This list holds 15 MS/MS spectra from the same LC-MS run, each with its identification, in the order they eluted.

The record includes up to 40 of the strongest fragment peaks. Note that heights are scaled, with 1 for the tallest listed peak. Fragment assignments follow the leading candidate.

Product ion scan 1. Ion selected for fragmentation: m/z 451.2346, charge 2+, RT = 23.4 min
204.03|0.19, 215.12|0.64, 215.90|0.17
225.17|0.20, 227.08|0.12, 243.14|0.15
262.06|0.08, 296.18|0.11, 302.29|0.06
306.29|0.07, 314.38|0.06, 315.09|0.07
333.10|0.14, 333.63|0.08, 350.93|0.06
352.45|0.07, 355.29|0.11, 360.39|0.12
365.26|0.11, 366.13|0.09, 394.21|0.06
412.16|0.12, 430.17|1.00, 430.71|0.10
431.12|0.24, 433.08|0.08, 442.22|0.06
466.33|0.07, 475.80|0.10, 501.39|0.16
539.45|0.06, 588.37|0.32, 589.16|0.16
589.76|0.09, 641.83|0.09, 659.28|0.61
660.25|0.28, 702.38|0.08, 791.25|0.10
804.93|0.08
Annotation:
204.03,y2 +GK
333.10,y3 +E
430.17,y4 +P
501.39,y5 +A
588.37,y6 +S
659.28,y7 +A
243.14,b2 +EL
314.38,b3 +A
315.09,y3-18
412.16,y4-18
225.17,b2-18
296.18,b3-18
215.12,a2
442.22,precursor-18(2+)
660.25,y7 isotope
Best match: ELASAPEGK (99%)
Precursor error: -0.7 ppm | Bond coverage: 6 of 8 | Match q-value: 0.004

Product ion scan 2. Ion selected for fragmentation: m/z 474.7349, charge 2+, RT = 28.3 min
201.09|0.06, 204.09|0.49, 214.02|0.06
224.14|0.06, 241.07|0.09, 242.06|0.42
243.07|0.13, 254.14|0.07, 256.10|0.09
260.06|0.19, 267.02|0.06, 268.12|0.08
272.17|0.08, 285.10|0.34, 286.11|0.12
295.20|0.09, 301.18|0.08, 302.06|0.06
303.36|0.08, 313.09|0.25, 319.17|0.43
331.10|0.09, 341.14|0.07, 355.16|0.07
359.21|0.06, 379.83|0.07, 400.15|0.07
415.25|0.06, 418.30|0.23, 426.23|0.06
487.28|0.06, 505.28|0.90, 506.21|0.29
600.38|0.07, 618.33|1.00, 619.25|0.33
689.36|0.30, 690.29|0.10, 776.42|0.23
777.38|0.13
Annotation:
204.09,y2 +GK
319.17,y3 +D
418.30,y4 +V
505.28,y5 +S
618.33,y6 +L
689.36,y7 +A
776.42,y8 +S
260.06,b3 +GDS
331.10,b4 +A
301.18,y3-18
400.15,y4-18
487.28,y5-18
600.38,y6-18
242.06,b3-18
313.09,b4-18
426.23,b5-18
506.21,y5 isotope
619.25,y6 isotope
690.29,y7 isotope
777.38,y8 isotope
Best match: GDSALSVDGK (99%)
Precursor error: -0.8 ppm | Bond coverage: 7 of 9 | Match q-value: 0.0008

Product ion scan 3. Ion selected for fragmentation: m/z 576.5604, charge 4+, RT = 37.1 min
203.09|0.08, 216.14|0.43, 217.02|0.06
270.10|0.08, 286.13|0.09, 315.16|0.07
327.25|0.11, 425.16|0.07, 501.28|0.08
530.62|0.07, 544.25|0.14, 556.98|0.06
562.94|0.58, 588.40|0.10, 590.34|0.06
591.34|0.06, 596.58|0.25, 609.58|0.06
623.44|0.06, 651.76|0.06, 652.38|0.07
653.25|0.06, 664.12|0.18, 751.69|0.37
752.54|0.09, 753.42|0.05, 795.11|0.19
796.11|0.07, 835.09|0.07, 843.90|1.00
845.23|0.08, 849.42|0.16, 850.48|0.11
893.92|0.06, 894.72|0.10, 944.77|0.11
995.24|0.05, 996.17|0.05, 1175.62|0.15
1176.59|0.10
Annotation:
623.44,y5
849.42,y7 +PE
425.16,y7(2+)
1175.62,y10 +PTK
588.40,y10(2+)
652.38,y11(2+) +K
751.69,y13(2+) +PT
795.11,y14(2+) +S
843.90,y15(2+) +P
562.94,y15(3+)
893.92,y16(2+) +T
596.58,y16(3+)
944.77,y17(2+) +T
995.24,y18(2+) +T
216.14,b2 +TN
315.16,b3 +V
664.12,b13(2+)
850.48,y7 isotope
1176.59,y10 isotope
Best match: TNVTTTPSPTKPTKPETFISR (99%)
Precursor error: -1.9 ppm | Bond coverage: 12 of 20 | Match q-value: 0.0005

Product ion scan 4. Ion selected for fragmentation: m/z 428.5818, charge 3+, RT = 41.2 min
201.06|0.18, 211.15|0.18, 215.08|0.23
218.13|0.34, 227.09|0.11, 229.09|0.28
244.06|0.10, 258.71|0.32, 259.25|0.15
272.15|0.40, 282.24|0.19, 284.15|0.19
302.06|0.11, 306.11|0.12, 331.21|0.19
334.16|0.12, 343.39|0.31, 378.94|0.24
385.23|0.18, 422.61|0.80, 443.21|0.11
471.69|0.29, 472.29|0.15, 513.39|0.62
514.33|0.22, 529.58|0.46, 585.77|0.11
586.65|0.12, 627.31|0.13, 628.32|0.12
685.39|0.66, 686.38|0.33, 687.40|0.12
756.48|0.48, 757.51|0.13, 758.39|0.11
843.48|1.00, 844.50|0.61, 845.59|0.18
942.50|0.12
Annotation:
272.15,y2 +PR
385.23,y3 +I
513.39,y4 +K
685.39,y6 +GD
343.39,y6(2+)
756.48,y7 +A
378.94,y7(2+)
843.48,y8 +S
942.50,y9 +V
471.69,y9(2+)
529.58,y10(2+) +D
585.77,y11(2+) +I
227.09,b2 +II
334.16,y6-18(2+)
514.33,y4 isotope
686.38,y6 isotope
757.51,y7 isotope
844.50,y8 isotope
Best match: IIDVSAGDKIPR (99%)
Precursor error: -0.7 ppm | Bond coverage: 9 of 11 | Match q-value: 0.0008

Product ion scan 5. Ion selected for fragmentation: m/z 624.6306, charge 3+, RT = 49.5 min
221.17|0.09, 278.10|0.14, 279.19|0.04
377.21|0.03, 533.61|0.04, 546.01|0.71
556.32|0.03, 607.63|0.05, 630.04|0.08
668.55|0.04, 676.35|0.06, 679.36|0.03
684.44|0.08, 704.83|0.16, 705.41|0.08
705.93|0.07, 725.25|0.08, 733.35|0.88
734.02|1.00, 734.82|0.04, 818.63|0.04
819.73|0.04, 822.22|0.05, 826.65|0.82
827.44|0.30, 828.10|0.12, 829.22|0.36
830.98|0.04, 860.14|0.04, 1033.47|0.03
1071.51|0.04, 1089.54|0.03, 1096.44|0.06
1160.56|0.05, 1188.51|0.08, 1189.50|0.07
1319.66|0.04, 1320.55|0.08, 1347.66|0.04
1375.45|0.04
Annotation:
278.10,y2 +MK
377.21,y3 +V
684.44,y6 +YGS
1096.44,y10
733.35,y14(2+)
826.65,y15(2+) +W
221.17,b2 +GY
1188.51,b11
704.83,y13(2+) or b13(2+)
1189.50,b11 isotope
Best match: GYWGGVRPGEEYGSVMK (99%)
Precursor error: +1.5 ppm | Bond coverage: 6 of 16 | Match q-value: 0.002

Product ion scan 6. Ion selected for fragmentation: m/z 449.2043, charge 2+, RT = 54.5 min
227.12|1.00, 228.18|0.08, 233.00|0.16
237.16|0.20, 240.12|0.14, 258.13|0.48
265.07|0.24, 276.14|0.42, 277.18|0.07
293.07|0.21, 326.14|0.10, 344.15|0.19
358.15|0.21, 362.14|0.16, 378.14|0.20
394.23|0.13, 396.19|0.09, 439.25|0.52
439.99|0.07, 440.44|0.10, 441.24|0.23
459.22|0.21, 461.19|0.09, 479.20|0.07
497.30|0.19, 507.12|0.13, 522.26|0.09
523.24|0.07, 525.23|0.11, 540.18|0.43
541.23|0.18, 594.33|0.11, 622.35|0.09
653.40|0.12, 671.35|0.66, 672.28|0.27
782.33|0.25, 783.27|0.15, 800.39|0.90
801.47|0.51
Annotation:
276.14,y2 +EK
439.25,y3 +Y
540.18,y4 +T
671.35,y5 +M
800.39,y6 +E
227.12,b2 +PE
358.15,b3 +M
459.22,b4 +T
622.35,b5 +Y
258.13,y2-18
522.26,y4-18
782.33,y6-18
441.24,b4-18
541.23,y4 isotope
672.28,y5 isotope
783.27,y6-18 isotope
801.47,y6 isotope
Best match: PEMTYEK (99%)
Precursor error: -1.0 ppm | Bond coverage: 5 of 6 | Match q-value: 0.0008

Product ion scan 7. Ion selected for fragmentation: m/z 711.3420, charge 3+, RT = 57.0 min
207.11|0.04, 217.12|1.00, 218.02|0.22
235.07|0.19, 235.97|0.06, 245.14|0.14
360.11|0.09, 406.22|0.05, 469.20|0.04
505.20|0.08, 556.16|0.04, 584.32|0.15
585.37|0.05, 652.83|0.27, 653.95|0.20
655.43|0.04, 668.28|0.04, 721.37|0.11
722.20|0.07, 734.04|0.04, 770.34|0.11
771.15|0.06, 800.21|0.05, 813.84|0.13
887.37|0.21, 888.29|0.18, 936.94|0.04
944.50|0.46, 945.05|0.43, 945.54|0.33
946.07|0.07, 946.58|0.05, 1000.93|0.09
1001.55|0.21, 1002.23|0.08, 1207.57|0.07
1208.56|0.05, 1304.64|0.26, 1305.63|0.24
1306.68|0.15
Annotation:
406.22,y4
1207.57,y11
1304.64,y12 +P
652.83,y12(2+)
721.37,y13(2+) +H
770.34,y14(2+) +P
813.84,y15(2+) +S
887.37,y16(2+) +F
944.50,y17(2+) +D
1000.93,y18(2+) +I
245.14,b2 +MI
360.11,b3 +D
217.12,a2
1208.56,y11 isotope
1305.63,y12 isotope
Best match: MIDFSPHPPTFQNDVSTAK (99%)
Precursor error: -0.1 ppm | Bond coverage: 9 of 18 | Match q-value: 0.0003

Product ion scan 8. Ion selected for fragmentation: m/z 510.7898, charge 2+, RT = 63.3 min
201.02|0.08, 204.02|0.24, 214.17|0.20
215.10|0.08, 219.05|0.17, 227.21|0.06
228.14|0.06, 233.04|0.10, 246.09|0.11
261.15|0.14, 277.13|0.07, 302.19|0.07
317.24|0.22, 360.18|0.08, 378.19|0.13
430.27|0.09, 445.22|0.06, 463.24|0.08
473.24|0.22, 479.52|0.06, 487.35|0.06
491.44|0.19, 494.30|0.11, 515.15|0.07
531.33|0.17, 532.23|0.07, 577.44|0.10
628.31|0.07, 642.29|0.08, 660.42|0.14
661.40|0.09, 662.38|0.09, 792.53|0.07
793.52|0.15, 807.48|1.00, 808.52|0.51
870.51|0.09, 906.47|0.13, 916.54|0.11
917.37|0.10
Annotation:
204.02,y2 +GK
317.24,y3 +I
430.27,y4 +L
531.33,y5 +T
660.42,y6 +E
807.48,y7 +F
906.47,y8 +V
214.17,b2 +NV
473.24,b4-17
532.23,y5 isotope
808.52,y7 isotope
Best match: NVFETLIGK (99%)
Precursor error: -0.1 ppm | Bond coverage: 7 of 8 | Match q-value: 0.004

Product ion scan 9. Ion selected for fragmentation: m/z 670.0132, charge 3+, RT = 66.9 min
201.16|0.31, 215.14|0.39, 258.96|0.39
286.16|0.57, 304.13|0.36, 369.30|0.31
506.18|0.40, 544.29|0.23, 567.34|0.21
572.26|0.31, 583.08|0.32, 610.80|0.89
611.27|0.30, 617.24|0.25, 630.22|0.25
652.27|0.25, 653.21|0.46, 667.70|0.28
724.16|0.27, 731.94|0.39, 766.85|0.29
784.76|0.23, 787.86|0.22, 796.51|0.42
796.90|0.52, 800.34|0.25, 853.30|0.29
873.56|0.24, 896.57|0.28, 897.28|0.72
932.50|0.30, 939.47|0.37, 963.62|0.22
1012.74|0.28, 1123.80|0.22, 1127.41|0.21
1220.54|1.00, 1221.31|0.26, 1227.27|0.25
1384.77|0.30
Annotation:
258.96,y4(2+)
873.56,y7 +DEL
506.18,y8(2+) +H
1123.80,y9 +I
1220.54,y10 +P
610.80,y10(2+)
667.70,y11(2+) +I
731.94,y12(2+) +E
796.90,y13(2+) +E
853.30,y14(2+) +L
896.57,y15(2+) +S
304.13,b3 +SES
617.24,b11-18(2+) or b11-17(2+)
787.86,y13-18(2+) or y13-17(2+)
Best match: SESLEEIPIHDELIRID (99%)
Precursor error: +0.9 ppm | Bond coverage: 10 of 16 | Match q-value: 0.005

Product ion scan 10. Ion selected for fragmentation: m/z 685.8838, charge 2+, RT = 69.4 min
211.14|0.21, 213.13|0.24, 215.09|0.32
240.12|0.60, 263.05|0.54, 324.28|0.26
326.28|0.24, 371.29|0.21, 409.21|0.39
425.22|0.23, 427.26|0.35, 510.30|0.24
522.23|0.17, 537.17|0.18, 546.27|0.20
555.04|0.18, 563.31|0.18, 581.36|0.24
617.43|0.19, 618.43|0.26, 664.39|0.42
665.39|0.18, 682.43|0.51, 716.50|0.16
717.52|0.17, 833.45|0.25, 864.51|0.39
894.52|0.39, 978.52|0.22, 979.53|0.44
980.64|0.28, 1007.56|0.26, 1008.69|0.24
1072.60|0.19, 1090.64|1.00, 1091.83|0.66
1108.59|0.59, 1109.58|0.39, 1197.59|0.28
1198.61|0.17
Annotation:
263.05,y2 +IM
581.36,b5
682.43,b6 +T
894.52,b8 +PD
1007.56,b9 +I
1108.59,b10 +T
555.04,b10(2+)
240.12,b2-18
563.31,b5-18
664.39,b6-18
1090.64,b10-18
1091.83,b10-18 isotope
1109.58,b10 isotope
Best match: EKPLLTPDITIM (90%)
Precursor error: +0.3 ppm | Bond coverage: 5 of 11 | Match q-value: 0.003

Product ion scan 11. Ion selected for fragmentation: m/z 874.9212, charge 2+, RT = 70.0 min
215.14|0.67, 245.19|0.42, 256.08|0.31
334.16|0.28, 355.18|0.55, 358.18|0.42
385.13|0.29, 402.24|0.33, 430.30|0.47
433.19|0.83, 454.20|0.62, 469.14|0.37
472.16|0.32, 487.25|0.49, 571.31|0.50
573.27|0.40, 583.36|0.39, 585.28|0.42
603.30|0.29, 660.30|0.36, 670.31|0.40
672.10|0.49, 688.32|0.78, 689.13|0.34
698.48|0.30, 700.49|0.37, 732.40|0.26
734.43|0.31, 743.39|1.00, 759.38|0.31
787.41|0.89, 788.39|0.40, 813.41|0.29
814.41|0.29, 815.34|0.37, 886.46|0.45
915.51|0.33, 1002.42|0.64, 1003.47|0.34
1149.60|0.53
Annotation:
430.30,y3 +PWK
743.39,y6 +PES
814.41,y7 +A
915.51,y8 +T
1002.42,y9 +S
1149.60,y10 +F
487.25,b4
469.14,b4-18
215.14,a2
1003.47,y9 isotope
Best match: EIEDLFSTAPESPWK (99%)
Precursor error: -1.5 ppm | Bond coverage: 7 of 14 | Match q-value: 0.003

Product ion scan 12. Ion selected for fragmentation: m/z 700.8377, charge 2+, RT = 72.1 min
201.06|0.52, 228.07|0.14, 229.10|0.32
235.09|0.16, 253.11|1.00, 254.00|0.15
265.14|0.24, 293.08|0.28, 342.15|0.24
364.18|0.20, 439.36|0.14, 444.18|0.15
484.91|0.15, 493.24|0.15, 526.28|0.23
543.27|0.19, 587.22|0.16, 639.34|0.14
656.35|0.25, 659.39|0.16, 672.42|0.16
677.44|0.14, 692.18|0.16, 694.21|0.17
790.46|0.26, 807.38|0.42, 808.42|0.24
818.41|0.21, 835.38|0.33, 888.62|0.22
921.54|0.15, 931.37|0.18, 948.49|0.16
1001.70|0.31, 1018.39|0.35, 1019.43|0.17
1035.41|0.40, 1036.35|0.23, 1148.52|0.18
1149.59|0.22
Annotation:
253.11,y2 +FS
201.06,b2 +SL
364.18,b3 +Y
493.24,b4 +E
694.21,b6 +SN
807.38,b7 +L
921.54,b8 +N
1035.41,b9 +N
1148.52,b10 +L
235.09,y2-18
1018.39,b9-17
808.42,b7 isotope
1036.35,b9 isotope
Best match: SLYESNLNNLFS (99%)
Precursor error: -0.8 ppm | Bond coverage: 8 of 11 | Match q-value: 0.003

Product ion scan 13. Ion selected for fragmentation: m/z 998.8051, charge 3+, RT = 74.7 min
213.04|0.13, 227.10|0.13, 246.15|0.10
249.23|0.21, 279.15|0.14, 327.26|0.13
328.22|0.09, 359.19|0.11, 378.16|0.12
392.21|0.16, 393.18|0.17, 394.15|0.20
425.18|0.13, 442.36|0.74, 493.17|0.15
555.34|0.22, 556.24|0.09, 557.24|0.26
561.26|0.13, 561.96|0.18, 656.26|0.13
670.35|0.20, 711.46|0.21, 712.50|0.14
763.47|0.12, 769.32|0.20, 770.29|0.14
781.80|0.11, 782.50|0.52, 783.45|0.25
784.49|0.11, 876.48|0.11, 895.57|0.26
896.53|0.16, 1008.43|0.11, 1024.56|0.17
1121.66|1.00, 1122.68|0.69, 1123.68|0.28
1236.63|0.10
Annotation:
246.15,y3 +GGL
359.19,y4 +I
555.34,y6 +PV
711.46,y7 +R
782.50,y8 +A
895.57,y9 +L
1024.56,y10 +E
1121.66,y11 +P
561.26,y11(2+)
1236.63,y12 +D
781.80,y15(2+) +PDN
392.21,b3 +IYD
670.35,b5 +YD
769.32,b6 +V
249.23,a2
556.24,y6 isotope
783.45,y8 isotope
896.53,y9 isotope
1122.68,y11 isotope
Best match: IYDYDVYNDVGDPDNDPELARPVIGGL (99%)
Precursor error: +0.1 ppm | Bond coverage: 13 of 26 | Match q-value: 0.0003

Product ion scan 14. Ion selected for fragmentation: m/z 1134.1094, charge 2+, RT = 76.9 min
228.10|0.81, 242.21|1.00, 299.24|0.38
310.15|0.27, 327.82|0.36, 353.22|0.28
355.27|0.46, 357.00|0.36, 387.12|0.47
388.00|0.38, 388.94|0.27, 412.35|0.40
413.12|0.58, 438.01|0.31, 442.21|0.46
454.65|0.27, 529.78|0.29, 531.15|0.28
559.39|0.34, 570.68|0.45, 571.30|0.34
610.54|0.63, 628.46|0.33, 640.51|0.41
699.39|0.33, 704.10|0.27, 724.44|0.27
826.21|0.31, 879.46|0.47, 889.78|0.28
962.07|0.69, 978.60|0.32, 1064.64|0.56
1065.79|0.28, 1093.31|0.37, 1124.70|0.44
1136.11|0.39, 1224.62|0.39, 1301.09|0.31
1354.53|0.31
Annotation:
559.39,y5
242.21,b3 +AAV
355.27,b4 +I
412.35,b5 +G
628.46,b7 +DT
724.44,b8-17
Best match: AAVIGDTIGDPLKDTSGPSLNIL (90%)
Precursor error: -0.6 ppm | Bond coverage: 5 of 22 | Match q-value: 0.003

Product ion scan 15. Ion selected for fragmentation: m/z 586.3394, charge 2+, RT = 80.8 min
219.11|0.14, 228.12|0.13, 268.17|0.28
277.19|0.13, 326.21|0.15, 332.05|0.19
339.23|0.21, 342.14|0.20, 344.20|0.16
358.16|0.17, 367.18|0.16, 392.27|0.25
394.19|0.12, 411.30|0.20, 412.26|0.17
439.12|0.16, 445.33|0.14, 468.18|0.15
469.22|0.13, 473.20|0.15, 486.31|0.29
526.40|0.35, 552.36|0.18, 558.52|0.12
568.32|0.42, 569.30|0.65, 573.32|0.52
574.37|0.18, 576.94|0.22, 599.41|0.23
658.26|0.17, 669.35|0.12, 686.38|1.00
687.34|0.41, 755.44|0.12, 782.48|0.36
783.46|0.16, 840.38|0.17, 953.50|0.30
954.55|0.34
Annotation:
219.11,y2 +VT
486.31,y5 +PLG
599.41,y6 +I
840.38,y8 +IQ
332.05,b3 +SPF
445.33,b4 +I
573.32,b5 +Q
686.38,b6 +I
953.50,b9 +PLG
669.35,b6-17
755.44,a7
574.37,b5 isotope
687.34,b6 isotope
Best match: SPFIQIPLGVT (99%)
Precursor error: -0.5 ppm | Bond coverage: 5 of 10 | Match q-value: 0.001

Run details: The material is from Arabidopsis thaliana. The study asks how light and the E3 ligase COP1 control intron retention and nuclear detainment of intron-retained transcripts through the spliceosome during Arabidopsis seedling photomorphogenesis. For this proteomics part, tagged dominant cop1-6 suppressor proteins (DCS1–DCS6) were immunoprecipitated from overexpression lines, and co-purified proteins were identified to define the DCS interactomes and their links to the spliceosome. Sample details: genotype: DCS5 overexpression (YFP tag); treatment: immunoprecipitation bait DCS5 (YFP tag). Digestion: trypsin. Data were collected with HCD fragmentation on Orbitrap Fusion. Low-resolution MS/MS; allow 0.5 m/z on fragment masses.